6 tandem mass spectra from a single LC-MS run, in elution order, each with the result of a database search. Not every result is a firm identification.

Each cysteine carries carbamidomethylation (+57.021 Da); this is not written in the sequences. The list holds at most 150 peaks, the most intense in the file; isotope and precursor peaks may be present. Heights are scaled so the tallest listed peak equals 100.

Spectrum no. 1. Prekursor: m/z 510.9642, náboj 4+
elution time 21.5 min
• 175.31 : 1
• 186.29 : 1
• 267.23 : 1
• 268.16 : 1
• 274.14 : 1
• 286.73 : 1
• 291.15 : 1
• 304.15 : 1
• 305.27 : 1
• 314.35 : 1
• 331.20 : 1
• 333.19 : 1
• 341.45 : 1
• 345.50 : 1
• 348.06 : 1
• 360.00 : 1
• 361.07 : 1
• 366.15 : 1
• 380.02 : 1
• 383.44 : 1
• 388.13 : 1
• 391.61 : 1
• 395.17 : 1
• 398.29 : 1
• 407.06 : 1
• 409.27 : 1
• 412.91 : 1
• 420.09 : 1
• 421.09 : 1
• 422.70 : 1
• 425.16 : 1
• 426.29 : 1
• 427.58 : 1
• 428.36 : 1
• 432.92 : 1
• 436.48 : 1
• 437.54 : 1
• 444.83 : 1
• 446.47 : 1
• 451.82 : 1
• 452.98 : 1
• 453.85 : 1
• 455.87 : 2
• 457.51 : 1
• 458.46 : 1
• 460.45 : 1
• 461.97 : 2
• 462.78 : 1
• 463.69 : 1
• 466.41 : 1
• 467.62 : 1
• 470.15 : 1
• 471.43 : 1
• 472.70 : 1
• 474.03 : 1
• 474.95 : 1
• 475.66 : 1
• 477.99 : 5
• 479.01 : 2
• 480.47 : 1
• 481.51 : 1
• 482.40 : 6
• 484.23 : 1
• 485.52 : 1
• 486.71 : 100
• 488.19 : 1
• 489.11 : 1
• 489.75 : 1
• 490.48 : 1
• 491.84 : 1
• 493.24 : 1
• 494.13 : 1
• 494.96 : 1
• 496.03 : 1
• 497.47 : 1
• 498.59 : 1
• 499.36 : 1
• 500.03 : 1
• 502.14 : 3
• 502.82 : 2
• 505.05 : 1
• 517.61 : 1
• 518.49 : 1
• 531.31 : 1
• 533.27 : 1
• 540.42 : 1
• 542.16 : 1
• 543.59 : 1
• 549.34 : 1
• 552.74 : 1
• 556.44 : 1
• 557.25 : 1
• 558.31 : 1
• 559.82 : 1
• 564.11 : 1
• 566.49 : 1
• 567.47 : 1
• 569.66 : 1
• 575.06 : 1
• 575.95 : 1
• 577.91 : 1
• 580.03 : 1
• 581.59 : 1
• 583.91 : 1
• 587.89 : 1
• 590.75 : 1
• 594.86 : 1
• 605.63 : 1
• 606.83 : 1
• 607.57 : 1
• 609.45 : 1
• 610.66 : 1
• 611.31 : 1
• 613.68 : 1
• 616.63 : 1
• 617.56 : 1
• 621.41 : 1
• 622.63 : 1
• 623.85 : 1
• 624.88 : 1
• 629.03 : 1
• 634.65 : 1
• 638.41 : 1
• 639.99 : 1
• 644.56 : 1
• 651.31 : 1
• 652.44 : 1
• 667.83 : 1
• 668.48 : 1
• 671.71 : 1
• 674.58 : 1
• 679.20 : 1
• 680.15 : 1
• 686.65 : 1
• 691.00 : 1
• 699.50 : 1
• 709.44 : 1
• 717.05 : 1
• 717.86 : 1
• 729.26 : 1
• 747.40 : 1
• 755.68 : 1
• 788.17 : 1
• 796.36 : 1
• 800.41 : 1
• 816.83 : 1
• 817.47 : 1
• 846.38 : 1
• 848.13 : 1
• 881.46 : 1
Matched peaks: no assignments
Ranked matches: no peptide assigned

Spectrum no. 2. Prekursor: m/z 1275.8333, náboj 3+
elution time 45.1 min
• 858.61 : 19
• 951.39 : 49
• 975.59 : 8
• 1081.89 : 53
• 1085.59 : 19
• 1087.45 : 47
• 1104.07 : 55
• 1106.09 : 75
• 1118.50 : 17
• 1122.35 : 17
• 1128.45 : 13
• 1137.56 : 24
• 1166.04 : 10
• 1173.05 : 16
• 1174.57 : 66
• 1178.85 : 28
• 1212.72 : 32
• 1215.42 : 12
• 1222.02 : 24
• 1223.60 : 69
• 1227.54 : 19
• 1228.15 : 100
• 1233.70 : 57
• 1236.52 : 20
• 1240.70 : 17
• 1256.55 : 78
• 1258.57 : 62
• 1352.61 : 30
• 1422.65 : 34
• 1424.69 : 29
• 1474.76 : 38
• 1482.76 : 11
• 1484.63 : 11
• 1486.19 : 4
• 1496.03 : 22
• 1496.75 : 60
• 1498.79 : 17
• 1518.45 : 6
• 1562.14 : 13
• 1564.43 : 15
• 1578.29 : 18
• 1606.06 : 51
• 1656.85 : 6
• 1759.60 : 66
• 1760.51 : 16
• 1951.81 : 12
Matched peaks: no assignments
Ranked matches: none found

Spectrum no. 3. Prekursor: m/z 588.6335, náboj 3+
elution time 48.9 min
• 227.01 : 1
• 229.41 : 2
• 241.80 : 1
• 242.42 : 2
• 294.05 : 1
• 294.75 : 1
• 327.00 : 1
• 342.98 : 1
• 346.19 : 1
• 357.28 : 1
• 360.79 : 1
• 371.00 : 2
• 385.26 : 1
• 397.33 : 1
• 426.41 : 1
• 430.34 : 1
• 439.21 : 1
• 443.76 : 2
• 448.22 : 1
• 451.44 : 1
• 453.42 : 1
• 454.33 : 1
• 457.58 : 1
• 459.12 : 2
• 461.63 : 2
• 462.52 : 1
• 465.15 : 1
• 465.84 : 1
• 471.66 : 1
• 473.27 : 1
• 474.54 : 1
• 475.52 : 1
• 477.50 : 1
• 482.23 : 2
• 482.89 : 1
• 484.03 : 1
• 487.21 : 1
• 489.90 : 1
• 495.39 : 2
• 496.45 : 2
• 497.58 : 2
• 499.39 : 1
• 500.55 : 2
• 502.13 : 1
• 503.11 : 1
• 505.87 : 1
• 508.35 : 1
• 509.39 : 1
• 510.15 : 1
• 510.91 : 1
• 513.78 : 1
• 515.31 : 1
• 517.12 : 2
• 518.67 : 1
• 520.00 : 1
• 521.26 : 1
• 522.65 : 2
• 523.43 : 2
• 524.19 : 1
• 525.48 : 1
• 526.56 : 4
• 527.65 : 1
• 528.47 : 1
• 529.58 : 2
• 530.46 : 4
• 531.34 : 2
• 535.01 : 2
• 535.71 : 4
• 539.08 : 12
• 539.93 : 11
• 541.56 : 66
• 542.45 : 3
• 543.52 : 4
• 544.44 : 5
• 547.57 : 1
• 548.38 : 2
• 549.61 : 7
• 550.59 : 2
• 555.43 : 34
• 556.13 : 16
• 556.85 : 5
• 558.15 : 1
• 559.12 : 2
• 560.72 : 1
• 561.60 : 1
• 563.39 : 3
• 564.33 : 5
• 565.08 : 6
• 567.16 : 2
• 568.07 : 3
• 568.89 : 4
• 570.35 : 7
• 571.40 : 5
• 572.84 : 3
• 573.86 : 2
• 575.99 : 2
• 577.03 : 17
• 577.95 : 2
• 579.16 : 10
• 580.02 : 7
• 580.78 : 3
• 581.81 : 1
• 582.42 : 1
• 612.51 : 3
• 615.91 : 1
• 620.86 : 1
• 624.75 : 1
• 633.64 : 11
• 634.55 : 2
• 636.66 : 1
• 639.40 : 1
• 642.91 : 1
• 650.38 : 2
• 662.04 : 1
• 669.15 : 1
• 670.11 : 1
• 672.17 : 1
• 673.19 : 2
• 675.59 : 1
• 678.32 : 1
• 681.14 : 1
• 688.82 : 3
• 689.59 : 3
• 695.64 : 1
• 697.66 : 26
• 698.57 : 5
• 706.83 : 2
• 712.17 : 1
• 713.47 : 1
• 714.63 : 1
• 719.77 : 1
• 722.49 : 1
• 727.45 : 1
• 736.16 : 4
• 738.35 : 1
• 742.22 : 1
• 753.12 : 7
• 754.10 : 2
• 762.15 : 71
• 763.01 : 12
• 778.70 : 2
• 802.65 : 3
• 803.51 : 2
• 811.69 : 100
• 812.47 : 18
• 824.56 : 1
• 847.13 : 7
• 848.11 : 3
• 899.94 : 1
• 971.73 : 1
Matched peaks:
ion	m/z
y9^2+	577.03
y10^2+ +L	633.64
y11^2+ +Q	697.66
y12^2+ +E	762.15
y13^2+ +V	811.69
y14^2+ +A	847.13
y13^3+ or b10-H2O^2+	541.56
Ranked matches:
#1 AAVEQLTEEQKNEFK	probable, 90%

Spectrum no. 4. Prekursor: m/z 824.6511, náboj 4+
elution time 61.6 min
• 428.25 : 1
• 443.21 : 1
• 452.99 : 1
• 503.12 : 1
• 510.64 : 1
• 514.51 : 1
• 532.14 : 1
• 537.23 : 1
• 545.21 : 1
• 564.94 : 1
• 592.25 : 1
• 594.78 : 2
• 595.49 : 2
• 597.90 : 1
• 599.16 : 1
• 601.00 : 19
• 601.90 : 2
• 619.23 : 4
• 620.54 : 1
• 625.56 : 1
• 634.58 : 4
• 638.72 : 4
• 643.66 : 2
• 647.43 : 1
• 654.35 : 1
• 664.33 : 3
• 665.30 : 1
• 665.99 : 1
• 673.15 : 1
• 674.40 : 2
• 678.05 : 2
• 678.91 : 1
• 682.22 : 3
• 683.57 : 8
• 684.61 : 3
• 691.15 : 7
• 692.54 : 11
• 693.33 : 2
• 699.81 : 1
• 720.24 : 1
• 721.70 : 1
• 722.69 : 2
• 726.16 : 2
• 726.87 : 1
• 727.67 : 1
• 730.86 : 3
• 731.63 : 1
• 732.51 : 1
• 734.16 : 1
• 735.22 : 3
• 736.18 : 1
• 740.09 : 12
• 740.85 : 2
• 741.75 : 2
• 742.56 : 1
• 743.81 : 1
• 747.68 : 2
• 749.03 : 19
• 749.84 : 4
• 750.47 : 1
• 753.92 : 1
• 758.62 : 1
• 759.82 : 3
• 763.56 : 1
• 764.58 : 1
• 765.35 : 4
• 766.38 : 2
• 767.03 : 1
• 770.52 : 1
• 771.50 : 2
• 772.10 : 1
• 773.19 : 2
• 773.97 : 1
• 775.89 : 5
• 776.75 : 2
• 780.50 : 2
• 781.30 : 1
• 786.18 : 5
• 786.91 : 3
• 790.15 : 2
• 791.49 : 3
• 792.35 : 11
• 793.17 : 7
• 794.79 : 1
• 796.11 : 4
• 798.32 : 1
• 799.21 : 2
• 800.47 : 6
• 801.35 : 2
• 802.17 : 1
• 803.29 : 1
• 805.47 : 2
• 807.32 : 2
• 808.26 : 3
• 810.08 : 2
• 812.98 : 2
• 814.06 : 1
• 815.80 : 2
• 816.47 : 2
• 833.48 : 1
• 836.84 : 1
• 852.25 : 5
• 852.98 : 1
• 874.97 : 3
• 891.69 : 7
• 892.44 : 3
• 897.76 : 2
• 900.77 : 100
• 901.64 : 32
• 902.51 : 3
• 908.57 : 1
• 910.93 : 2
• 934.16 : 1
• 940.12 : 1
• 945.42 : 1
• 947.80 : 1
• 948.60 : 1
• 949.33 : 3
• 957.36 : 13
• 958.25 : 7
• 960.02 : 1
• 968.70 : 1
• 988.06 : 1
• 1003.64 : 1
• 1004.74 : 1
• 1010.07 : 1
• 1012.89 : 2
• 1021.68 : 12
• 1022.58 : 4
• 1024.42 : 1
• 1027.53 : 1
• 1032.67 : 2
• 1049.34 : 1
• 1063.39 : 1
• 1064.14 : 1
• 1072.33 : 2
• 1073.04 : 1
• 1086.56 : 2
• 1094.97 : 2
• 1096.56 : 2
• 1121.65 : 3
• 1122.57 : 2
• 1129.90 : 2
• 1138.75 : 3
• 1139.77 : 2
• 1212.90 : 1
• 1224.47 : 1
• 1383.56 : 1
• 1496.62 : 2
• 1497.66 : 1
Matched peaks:
ion	m/z
y16^2+	816.47
y18^2+ +PA	900.77
y18^3+	601.00
y19^2+ +I	957.36
y20^2+ +E	1021.68
y21^2+ +F	1094.97
y22^2+ +S	1138.75
b7	765.35
b9 +SP	949.33
b13^2+	692.54
b14 +I	1496.62
b14^2+	749.03
b6-H2O	619.23
b13-H3PO4^2+	643.66
b13-H2O^2+	683.57
b14-H2O^2+	740.09
b7 isotope	766.38
b14 isotope	1497.66
Ranked matches:
#1 TPSS[Phospho]PSKSPASFEIPASTTEADGDGLNKPAKK	possible, 40%
#2 T[Phospho]PSSPSKSPASFEIPASTTEADGDGLNKPAKK	unlikely, 30%
#3 TPS[Phospho]SPSKSPASFEIPASTTEADGDGLNKPAKK	unlikely, 10%
#4 TPSSPS[Phospho]KSPASFEIPASTTEADGDGLNKPAKK	unlikely, 5%

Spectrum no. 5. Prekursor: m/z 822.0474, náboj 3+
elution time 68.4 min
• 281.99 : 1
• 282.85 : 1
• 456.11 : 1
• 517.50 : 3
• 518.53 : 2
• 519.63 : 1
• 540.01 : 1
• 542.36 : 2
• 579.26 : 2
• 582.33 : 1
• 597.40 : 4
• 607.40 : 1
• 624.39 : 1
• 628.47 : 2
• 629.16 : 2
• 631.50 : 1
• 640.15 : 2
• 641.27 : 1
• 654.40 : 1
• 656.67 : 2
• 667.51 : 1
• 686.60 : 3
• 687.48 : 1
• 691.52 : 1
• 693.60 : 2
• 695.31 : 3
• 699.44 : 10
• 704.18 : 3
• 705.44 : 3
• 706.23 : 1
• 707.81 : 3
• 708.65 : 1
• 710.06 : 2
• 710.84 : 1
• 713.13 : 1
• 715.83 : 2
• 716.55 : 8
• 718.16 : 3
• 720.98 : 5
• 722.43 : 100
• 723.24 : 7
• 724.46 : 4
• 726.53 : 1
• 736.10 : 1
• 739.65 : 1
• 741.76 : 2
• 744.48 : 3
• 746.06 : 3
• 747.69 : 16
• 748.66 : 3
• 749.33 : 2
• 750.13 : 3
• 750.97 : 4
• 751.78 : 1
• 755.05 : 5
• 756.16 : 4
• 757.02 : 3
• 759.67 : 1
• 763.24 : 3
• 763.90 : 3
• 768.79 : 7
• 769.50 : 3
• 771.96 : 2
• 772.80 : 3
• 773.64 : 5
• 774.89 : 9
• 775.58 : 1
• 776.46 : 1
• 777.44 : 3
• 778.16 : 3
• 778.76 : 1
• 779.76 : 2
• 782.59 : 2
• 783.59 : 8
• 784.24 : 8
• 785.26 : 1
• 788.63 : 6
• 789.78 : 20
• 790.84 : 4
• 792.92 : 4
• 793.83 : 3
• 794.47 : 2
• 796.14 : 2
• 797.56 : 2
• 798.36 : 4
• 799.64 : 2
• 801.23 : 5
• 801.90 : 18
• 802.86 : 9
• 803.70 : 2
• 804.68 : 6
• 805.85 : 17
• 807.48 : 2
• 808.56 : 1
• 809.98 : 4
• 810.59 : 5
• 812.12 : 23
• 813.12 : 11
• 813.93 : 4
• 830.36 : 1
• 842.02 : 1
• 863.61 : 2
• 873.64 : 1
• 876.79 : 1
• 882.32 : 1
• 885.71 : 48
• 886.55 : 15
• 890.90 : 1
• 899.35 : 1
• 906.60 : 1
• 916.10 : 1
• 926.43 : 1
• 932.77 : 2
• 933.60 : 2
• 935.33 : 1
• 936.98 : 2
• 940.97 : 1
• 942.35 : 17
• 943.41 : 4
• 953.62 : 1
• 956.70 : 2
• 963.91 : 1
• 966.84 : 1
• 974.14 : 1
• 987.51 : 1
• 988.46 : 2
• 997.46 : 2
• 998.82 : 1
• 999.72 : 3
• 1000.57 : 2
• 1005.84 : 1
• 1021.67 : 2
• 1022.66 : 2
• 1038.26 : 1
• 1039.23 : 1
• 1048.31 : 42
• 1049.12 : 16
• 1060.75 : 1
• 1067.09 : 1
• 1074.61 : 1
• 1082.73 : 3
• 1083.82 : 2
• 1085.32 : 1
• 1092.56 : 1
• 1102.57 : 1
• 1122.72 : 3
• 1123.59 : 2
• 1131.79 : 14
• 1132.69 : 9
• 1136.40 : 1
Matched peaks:
ion	m/z
y15^2+	747.69
y16^2+ +E	812.12
y17^2+ +F	885.71
y18^2+ +L	942.35
y20^2+ +PD	1048.31
y20^3+	699.44
y21^2+ +S[Phospho]	1131.79
y21-H3PO4^3+	722.43
precursor-H3PO4^3+	789.78
Ranked matches:
#1 TTS[Phospho]PDLFESQSLTSASSKPSSAR	likely, 70%
#2 T[Phospho]TSPDLFESQSLTSASSKPSSAR	unlikely, 5%

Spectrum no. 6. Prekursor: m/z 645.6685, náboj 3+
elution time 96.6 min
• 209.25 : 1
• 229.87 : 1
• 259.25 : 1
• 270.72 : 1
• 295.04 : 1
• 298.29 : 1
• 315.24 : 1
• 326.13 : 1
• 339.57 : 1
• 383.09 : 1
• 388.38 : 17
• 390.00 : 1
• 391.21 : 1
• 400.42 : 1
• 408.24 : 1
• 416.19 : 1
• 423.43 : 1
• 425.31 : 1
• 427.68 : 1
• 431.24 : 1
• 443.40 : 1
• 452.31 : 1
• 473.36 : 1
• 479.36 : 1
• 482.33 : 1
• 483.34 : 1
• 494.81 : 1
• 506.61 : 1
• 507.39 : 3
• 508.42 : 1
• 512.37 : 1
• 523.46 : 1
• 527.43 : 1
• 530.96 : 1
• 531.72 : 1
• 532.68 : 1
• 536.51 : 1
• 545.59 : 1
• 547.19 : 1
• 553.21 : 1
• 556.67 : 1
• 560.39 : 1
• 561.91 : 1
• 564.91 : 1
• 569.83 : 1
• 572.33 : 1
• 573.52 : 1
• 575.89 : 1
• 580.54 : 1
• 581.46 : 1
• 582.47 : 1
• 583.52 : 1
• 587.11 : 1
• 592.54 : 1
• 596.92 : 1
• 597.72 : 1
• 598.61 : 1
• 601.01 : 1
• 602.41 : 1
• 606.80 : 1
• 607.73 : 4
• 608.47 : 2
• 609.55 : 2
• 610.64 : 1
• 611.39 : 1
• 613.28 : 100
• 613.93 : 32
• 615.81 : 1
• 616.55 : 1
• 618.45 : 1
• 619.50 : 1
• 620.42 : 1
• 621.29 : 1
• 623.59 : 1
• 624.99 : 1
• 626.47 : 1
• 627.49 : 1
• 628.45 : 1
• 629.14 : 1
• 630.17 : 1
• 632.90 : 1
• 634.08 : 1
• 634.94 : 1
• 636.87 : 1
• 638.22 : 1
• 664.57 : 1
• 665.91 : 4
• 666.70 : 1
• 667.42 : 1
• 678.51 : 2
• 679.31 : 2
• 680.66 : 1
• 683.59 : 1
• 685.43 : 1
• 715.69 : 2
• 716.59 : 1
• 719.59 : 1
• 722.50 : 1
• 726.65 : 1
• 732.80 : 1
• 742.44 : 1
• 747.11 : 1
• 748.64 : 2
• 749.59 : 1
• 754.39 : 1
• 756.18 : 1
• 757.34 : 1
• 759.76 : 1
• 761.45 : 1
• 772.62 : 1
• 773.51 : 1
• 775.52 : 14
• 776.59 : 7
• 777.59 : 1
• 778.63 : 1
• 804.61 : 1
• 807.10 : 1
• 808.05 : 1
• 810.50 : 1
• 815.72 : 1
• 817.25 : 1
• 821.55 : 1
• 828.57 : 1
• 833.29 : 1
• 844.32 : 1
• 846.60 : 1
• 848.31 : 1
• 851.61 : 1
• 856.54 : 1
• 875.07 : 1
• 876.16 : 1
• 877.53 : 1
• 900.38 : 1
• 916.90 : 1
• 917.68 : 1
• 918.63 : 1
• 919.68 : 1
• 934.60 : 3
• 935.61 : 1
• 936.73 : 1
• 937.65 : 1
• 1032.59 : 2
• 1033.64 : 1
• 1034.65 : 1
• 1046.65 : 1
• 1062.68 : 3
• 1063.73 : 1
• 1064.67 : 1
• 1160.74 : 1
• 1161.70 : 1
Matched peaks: no assignments
Ranked matches: not identified

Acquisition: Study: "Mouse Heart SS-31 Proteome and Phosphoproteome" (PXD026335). The analysed material came from Mus musculus. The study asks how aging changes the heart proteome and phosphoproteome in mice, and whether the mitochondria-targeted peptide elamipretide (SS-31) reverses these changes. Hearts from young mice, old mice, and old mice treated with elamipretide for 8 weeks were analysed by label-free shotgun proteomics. Experimental condition: material: heart; extract: phosphopeptide enrichment (Fe-IMAC); method: LTQ Orbitrap Velos, CID ion trap MS/MS. Digestion was done with trypsin. Frag. method: CID. The fragment scans are low resolution (about ±0.5 m/z).